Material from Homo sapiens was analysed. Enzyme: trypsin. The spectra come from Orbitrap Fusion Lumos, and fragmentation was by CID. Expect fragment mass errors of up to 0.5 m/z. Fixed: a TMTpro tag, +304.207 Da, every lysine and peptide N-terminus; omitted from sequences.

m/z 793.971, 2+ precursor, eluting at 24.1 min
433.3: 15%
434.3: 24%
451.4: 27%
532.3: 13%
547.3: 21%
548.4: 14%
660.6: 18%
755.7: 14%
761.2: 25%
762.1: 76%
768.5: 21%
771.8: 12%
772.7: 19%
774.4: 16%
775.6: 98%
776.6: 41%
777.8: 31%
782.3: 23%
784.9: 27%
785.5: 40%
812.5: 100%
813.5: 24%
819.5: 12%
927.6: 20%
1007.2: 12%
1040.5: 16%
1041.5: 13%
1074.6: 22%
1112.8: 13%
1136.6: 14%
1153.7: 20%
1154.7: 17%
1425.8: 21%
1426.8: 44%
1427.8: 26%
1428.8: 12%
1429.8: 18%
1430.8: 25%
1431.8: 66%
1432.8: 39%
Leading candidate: QVASEFGLK (0.70); else QLLDFSQK (0.05); else anything else (0.25)
Precursor neutral mass: 1585.927 Da
Peak assignments under the best match: 433.3 b1, 434.3 y1-NH3, 451.4 y1, 532.3 b2, 547.3 y2-NH3, 768.5 y4, 784.9 prec-H2O++, 819.5 b5, 1136.6 b8